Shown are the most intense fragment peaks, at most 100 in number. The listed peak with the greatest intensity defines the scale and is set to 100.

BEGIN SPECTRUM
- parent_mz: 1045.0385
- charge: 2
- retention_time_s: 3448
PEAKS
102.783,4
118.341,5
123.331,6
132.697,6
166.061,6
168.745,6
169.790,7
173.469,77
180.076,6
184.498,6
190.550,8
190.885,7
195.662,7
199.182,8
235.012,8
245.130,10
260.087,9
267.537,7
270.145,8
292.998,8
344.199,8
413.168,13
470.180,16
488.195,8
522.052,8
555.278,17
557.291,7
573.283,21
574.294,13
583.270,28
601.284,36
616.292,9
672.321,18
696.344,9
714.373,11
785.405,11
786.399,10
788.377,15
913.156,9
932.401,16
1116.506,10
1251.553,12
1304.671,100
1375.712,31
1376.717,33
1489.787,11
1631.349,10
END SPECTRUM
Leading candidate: EVSDGIIAPGYDEDALAILK
Confidence: 60%
Annotated peaks: 260.087 -> int. SDG, 413.168 -> b4-H2O, 488.195 -> b5, 583.270 -> b6-H2O, 601.284 -> b6, 714.373 -> b7, 785.405 -> b8, 1304.671 -> y12, 1375.712 -> y13, 1376.717 -> y13 13C

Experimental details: Organism: Schizosaccharomyces japonicus. Sample details: material: vegetative cells; genotype: Pab2-TurboID fusion; treatment: bait: Pab2-TurboID proximity labeling; extract: streptavidin enrichment of biotinylated proteins. Peptides were produced with trypsin as the protease. Acquisition: HCD on Orbitrap Fusion.